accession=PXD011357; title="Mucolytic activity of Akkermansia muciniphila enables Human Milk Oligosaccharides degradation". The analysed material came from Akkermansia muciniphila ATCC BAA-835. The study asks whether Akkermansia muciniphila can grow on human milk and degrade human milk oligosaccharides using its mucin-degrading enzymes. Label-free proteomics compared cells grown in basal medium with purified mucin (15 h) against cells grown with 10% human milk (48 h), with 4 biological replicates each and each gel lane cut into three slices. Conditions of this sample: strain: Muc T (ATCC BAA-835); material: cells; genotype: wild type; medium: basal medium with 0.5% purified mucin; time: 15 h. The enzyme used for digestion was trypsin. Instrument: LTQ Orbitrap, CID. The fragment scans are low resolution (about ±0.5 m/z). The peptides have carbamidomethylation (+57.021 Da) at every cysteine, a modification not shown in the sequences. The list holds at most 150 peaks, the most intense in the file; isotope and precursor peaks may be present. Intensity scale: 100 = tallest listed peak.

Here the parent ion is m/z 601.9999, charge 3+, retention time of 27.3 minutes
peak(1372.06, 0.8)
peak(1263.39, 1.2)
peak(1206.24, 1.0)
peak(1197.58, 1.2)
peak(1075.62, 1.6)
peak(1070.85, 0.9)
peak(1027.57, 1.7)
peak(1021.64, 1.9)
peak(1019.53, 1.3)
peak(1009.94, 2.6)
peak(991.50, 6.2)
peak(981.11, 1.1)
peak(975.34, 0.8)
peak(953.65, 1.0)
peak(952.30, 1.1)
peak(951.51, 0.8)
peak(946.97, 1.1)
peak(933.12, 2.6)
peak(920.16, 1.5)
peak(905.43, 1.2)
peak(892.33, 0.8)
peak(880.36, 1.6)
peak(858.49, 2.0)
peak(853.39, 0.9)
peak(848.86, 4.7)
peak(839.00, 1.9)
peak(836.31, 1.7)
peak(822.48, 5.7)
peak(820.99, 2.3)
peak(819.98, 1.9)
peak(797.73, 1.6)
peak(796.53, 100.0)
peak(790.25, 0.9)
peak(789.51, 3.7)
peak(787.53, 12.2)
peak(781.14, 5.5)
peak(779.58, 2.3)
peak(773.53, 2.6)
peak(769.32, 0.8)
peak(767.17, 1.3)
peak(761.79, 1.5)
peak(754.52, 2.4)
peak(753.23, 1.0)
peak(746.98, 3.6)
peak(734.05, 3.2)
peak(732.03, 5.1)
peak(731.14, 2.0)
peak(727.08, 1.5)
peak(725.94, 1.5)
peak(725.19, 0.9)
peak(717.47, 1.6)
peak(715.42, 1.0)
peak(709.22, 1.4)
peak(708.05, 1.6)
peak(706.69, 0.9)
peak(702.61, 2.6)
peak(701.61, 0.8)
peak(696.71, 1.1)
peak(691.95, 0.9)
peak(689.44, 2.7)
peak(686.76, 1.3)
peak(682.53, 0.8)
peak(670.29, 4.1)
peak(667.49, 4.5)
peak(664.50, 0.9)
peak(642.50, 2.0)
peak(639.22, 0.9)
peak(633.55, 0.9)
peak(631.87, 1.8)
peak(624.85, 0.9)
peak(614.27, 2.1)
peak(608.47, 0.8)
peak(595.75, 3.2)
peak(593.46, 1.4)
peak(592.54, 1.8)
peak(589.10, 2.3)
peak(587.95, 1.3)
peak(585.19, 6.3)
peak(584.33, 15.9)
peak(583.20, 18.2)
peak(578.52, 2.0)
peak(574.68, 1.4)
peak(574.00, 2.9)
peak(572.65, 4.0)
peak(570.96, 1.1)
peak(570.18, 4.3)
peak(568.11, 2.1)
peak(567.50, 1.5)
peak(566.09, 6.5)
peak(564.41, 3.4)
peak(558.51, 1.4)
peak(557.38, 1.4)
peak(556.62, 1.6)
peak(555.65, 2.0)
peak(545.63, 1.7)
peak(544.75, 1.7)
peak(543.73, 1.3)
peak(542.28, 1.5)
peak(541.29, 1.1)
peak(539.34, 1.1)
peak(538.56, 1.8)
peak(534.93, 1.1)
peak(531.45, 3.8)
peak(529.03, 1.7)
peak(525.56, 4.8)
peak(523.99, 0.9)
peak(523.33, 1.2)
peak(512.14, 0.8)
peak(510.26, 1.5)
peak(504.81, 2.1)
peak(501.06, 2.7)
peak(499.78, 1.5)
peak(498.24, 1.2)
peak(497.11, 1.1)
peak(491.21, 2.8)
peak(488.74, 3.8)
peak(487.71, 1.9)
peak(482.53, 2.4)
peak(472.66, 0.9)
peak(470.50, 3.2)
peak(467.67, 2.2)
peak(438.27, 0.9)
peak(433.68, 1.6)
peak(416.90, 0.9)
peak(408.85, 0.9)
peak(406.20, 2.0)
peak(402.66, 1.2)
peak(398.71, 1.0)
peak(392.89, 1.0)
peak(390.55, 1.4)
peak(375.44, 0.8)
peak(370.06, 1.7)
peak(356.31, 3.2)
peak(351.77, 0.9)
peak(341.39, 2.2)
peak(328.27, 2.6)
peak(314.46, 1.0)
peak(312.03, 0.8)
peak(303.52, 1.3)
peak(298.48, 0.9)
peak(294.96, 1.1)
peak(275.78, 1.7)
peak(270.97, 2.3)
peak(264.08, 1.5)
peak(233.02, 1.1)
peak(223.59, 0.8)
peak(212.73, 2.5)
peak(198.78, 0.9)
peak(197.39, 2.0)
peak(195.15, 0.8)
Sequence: LVEEAPTLVVGTPDHVK [probable]
Modified residues: none; Chemical formula: C81H134N20O26; Error: +0.0 ppm; Intensity explained: 33%; Protein: Exopolysaccharide biosynthesis polyprenyl glycosylphosphotransferase (Amuc_0968, B2UQR5); Position in protein: 136-152; Taxon: Akkermansia muciniphila; Observed mass: 1802.978 Da
Fragment ions: y11++ (583.20), y13++ (667.49), y14++ (732.03), y15-H2O++ (787.53), y15++ (796.53)